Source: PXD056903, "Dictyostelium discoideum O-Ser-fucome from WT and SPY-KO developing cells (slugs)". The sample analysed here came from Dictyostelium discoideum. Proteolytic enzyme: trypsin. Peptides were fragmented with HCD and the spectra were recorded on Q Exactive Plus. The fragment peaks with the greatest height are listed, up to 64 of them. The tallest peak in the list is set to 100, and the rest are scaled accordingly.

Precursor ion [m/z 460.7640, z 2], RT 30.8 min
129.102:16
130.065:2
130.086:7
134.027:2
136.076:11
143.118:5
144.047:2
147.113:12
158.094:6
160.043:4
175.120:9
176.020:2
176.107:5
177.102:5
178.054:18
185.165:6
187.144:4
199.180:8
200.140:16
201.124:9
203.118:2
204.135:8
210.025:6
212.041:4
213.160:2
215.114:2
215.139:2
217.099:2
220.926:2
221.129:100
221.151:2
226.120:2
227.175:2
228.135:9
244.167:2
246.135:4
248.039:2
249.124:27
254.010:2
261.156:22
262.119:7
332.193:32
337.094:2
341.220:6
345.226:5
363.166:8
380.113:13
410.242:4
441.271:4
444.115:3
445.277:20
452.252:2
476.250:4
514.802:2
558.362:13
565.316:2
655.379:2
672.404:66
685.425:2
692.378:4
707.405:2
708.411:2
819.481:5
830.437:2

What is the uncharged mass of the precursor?
Evaluating 2 × (m/z − 1.00728) gives 919.513 Da.

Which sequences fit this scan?
TFNLIAGGK [confident, 99%]

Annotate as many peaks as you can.
147.113 -> y1, 204.135 -> y2, 261.156 -> y3, 332.193 -> y4, 445.277 -> y5, 558.362 -> y6, 672.404 -> y7, 819.481 -> y8, 410.242 -> y8^2, 249.124 -> b2, 363.166 -> b3, 476.250 -> b4, 129.102 -> y1-H2O, 130.086 -> y1-NH3, 655.379 -> y7-NH3, 221.129 -> a2, 452.252 -> precursor-NH3^2, 199.180 -> int. LI-CO, 200.140 -> int. NL-CO, 227.175 -> int. LI, 228.135 -> int. NL, 262.119 -> int. FN, 341.220 -> int. NLI

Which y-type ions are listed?
y1, y2, y3, y4, y5, y6, y7 and y8.